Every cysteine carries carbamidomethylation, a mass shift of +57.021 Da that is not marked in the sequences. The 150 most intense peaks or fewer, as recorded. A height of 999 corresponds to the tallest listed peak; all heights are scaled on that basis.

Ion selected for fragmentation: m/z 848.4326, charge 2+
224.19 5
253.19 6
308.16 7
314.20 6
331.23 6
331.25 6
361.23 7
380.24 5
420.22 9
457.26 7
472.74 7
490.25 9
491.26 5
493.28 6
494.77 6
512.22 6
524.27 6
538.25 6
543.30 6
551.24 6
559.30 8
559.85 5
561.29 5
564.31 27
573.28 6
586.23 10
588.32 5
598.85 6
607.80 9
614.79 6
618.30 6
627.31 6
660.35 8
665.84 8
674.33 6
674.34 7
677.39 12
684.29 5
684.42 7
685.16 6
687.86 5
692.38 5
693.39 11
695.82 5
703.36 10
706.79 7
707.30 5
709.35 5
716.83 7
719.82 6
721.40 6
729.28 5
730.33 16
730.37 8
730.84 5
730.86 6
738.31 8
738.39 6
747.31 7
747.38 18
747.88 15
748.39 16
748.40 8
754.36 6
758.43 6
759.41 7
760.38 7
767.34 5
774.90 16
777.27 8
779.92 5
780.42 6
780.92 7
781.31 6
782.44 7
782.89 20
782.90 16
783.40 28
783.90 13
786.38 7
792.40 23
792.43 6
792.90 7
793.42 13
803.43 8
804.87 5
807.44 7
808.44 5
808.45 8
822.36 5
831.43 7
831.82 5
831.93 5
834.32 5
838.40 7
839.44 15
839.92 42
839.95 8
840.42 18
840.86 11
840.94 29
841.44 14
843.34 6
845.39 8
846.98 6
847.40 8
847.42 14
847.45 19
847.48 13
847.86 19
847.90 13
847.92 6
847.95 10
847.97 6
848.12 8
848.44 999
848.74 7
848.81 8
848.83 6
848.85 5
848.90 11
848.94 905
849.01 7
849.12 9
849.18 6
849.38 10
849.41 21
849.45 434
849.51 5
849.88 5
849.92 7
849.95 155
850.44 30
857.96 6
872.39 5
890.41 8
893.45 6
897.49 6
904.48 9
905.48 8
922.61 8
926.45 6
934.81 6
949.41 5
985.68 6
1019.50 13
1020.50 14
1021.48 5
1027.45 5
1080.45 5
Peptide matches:
1) HIQNAIDTEKSQQAL - almost certain
Calculated mass: 1694.8588 Da | Share of listed intensity explained: 4% | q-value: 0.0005 | Taxon: Homo sapiens | Precursor neutral mass: 1694.851 Da | Order not fixed by the main ion series: H1-N4, K10-Q12, Q13-L15
Identified fragments: 331.25 y3 +QAL, 674.34 y6 +KSQ, 803.43 y7 +E, 904.48 y8 +T, 1019.50 y9 +D, 493.28 b4, 564.31 b5 +A, 677.39 b6 +I, 792.40 b7 +D, 893.45 b8 +T, 361.23 b3-H2O, 660.35 b6-NH3, 839.44 precursor-H2O^2+

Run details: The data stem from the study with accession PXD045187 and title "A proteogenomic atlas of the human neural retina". This sample is of Homo sapiens origin. Sample details: material: neural retina; clinical group: healthy (no visual impairment). Protease used: chymotrypsin. The experiment used timsTOF Pro 2 as its mass spectrometer. Expect fragment mass errors of up to 0.5 m/z.